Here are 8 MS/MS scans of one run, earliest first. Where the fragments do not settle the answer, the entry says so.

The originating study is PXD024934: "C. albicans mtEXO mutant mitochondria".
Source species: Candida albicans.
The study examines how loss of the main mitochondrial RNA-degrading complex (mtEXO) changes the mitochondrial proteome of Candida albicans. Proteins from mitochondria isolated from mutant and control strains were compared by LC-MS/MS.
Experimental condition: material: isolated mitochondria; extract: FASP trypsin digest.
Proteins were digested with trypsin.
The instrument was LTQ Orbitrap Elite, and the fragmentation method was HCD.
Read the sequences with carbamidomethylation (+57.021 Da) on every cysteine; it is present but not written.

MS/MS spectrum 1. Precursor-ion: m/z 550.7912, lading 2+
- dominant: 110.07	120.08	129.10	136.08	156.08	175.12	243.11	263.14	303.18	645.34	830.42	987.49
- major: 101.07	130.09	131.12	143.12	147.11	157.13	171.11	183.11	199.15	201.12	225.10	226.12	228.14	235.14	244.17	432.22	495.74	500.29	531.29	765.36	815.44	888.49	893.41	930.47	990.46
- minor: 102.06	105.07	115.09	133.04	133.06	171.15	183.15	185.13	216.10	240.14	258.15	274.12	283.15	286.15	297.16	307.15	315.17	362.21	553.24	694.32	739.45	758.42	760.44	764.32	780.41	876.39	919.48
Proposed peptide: LGN(deam)GLNVEQR
Confidence: secure
Elemental formula: C45H77N15O17 | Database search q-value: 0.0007 | Stretches of unproven order: none
Identified fragments: {"Q immonium": 101.07, "E immonium": 102.06, "a2": 143.12, "b2": 171.11, "y1": 175.12, "a3": 258.15, "y2-NH3": 286.15, "y2": 303.18, "y3": 432.22, "y4": 531.29, "y5": 645.34, "y6": 758.42, "y7": 815.44, "y8": 930.47, "y9": 987.49}

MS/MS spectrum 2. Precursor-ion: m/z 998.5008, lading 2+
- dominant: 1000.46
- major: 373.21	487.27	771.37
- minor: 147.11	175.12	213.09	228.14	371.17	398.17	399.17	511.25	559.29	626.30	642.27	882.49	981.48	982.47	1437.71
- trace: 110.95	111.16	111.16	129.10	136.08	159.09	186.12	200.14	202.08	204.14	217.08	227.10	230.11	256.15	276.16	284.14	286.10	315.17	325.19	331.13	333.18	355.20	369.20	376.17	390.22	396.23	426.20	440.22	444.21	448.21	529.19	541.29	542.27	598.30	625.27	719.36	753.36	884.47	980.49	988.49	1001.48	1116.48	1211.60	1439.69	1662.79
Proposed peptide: INSELPEHLREEVDEGK at M+2
Confidence: probable
Elemental formula: C84H136N24O32 | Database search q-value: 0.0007 | Stretches of unproven order: I1-N2, P6-E7, H8-V13
Identified fragments: {"y1-H2O": 129.10, "y1": 147.11, "y2-H2O": 186.12, "a2": 200.14, "y2": 204.14, "b2": 228.14, "b3": 315.17, "y3": 333.18, "b4-H2O": 426.20, "b4": 444.21, "y4": 448.21, "y12 2+": 719.36, "precursor-H2O 2+": 988.49, "y10": 1211.60, "y12": 1437.71, "y14-NH3": 1662.79}

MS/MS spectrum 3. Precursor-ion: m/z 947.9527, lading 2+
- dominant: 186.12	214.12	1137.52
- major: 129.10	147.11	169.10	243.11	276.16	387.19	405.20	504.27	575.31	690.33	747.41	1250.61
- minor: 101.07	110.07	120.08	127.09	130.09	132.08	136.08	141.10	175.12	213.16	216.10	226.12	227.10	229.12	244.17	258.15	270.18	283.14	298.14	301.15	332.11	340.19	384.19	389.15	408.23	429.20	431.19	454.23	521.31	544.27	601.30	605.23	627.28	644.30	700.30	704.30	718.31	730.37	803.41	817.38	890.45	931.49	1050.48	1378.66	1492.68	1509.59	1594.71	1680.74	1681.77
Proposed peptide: NVSTNQLSCSIDAVEEK at M+1
Confidence: secure
Elemental formula: C76H128N22O32S | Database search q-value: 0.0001 | Stretches of unproven order: N1-V2, T4-N5, S10-I11
Identified fragments: {"Q immonium": 101.07, "y1-H2O": 129.10, "y1-NH3": 130.09, "y1": 147.11, "a2": 186.12, "b2": 214.12, "int(TN)": 216.10, "int(ID)": 229.12, "int(NQ)": 243.11, "y2-H2O": 258.15, "y2": 276.16, "b3-H2O": 283.14, "b3": 301.15, "b4-H2O": 384.19, "y3-H2O": 387.19, "y3": 405.20, "int(AVEE)": 429.20, "y4": 504.27, "y5": 575.31, "b6-NH3": 627.28, "b6": 644.30, "y6": 690.33, "y8": 890.45, "y9": 1050.48, "y10": 1137.52, "y11": 1250.61, "y12": 1378.66}

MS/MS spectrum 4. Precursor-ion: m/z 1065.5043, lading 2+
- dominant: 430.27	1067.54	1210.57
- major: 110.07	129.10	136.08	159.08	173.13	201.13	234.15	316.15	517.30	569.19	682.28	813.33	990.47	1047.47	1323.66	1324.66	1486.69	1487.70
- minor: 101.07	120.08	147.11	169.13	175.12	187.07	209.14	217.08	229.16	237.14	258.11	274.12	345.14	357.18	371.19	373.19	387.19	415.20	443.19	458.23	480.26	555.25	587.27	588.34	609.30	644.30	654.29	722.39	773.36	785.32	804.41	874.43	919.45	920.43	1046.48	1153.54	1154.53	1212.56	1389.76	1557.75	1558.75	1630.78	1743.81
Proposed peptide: TVDAN(deam)AAYLGYADSEASPVSK
Confidence: secure
Elemental formula: C92H140N22O36 | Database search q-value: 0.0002 | Stretches of unproven order: T1-V2, N5-A6, S14-E15, P18-V19
Identified fragments: {"y1-H2O": 129.10, "Y immonium": 136.08, "y1": 147.11, "a2": 173.13, "b2": 201.13, "y2": 234.15, "int(AN(deam)A)": 258.11, "b3": 316.15, "int(SPVS)": 371.19, "b4": 387.19, "y4": 430.27, "y5": 517.30, "b6-H2O": 555.25, "y6": 588.34, "b7": 644.30, "y8": 804.41, "y9": 919.45, "b9": 920.43, "y10": 990.47, "y11": 1153.54, "y12": 1210.57, "y13": 1323.66, "y13 iso1": 1324.66, "y14": 1486.69, "y14 iso1": 1487.70, "y15": 1557.75, "y15 iso1": 1558.75, "y17": 1743.81}

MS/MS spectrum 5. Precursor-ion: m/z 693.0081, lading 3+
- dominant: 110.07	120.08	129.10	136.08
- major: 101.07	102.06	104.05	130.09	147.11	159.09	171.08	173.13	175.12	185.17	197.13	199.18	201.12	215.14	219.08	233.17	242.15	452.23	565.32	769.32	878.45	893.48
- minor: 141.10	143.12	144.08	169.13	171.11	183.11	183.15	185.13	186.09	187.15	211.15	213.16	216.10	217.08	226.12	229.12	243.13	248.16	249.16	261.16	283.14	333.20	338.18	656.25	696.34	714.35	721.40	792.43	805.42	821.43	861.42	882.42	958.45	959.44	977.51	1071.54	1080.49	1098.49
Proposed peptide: DMNASHLLSEVGQQLNYR at M+2
Confidence: secure
Elemental formula: C87H139N27O30S | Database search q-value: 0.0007 | Stretches of unproven order: D1-H6, S9-E10
Identified fragments: {"Q immonium": 101.07, "E immonium": 102.06, "M immonium": 104.05, "H immonium": 110.07, "Y immonium": 136.08, "y1": 175.12, "a2": 219.08, "y2": 338.18, "y3": 452.23, "y4": 565.32, "b6": 656.25, "b7": 769.32, "y6": 821.43, "y7-NH3": 861.42, "y7": 878.45, "b8": 882.42, "y8": 977.51, "b10-H2O": 1080.49, "b10": 1098.49}

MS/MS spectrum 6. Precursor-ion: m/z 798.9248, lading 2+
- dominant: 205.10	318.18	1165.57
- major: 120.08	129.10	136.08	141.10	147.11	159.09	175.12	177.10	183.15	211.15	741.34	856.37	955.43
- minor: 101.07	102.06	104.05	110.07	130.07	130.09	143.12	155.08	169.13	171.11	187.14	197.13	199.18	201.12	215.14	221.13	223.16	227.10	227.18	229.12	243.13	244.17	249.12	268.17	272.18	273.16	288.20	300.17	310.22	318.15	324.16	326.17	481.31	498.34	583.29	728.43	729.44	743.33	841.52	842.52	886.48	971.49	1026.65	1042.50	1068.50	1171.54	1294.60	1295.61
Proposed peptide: GFLLPLVDGYCSVR at M+1
Confidence: secure
Elemental formula: C73H114N18O20S | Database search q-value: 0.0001 | Stretches of unproven order: G1-F2, P5-L6, G9-V13
Identified fragments: {"F immonium": 120.08, "Y immonium": 136.08, "y1": 175.12, "a2": 177.10, "int(LP-CO)": 183.15, "int(LL-CO)": 199.18, "b2": 205.10, "int(LP)": 211.15, "int(LL)": 227.18, "b3-H2O": 300.17, "int(PLV)": 310.22, "b3": 318.18, "y10 2+": 583.29, "y6": 741.34, "y7": 856.37, "y8": 955.43, "y10": 1165.57}

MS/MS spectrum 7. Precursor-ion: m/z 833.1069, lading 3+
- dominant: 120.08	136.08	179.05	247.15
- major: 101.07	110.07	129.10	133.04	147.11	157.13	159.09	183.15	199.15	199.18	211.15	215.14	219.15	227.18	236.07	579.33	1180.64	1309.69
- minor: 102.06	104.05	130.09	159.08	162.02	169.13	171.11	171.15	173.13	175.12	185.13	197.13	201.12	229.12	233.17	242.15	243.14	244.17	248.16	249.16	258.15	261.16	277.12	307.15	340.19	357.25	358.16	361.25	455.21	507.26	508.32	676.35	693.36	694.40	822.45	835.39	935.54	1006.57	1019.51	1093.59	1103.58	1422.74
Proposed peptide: LDKQEWGAYILMELINPPTHK at M+1
Confidence: uncertain
Identified fragments: {"Q immonium": 101.07, "E immonium": 102.06, "M immonium": 104.05, "H immonium": 110.07, "y1-H2O": 129.10, "y1-NH3": 130.09, "Y immonium": 136.08, "y1": 147.11, "W immonium": 159.09, "a2": 201.12, "b2": 229.12, "b4 2+": 243.14, "b3-NH3": 340.19, "y5": 579.33, "y6-NH3": 676.35, "y6": 693.36, "y12-H2O 2+": 694.40}

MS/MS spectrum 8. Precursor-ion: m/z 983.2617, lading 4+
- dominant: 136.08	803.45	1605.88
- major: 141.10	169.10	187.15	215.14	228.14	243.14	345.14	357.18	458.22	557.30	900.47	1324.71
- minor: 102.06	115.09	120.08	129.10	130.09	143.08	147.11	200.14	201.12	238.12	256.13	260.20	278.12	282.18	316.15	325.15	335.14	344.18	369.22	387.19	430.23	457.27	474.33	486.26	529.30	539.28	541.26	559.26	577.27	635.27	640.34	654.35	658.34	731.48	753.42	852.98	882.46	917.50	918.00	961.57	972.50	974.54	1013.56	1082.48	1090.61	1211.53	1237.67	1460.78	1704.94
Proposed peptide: AASDLVTIELPASSYEGYNLEVPALSFETEKETLLK at M+2
Confidence: probable
Runners-up: AASDLVTIELPASSYEGYN(deam)LEVPALSFETEKETLLK at M+1, outside chance
Either deamidation, or the instrument picked a heavier isotope.
Elemental formula: C177H279N39O61 | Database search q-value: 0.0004 | Stretches of unproven order: S3-D4, I8-E9, P11-L20, P23-L25, T29-E32
Identified fragments under the best match: {"E immonium": 102.06, "a2": 115.09, "F immonium": 120.08, "y1-H2O": 129.10, "y1-NH3": 130.09, "Y immonium": 136.08, "int(PA-CO)": 141.10, "b2": 143.08, "y1": 147.11, "int(PA)": 169.10, "y3 2+": 187.15, "int(NL-CO)": 200.14, "int(VT)": 201.12, "int(TI)": 215.14, "int(NL)": 228.14, "int(PAS-H2O)": 238.12, "int(IE)": 243.14, "int(PAS)": 256.13, "y2": 260.20, "int(YN)": 278.12, "int(LPA)": 282.18, "int(SDL)": 316.15, "int(GYN)": 335.14, "int(TIE)": 344.18, "b4": 345.14, "int(NLE)": 357.18, "int(LPAS)": 369.22, "int(EKE)": 387.19, "a5": 430.23, "int(TIEL)": 457.27, "b5": 458.22, "y4": 474.33, "a6": 529.30, "b6-H2O": 539.28, "b6": 557.30, "int(PASSYE)": 635.27, "b7-H2O": 640.34, "y11-NH3 2+": 654.35, "b7": 658.34, "b8-H2O": 753.42, "y14 2+": 803.45, "y15 2+": 852.98, "b9-H2O": 882.46, "b9": 900.47, "y16 2+": 917.50, "y16 2+ iso1": 918.00, "y8": 961.57, "y26 3+": 972.50, "b10": 1013.56, "y9": 1090.61, "y10": 1237.67, "y11": 1324.71, "y14": 1605.88, "y15": 1704.94}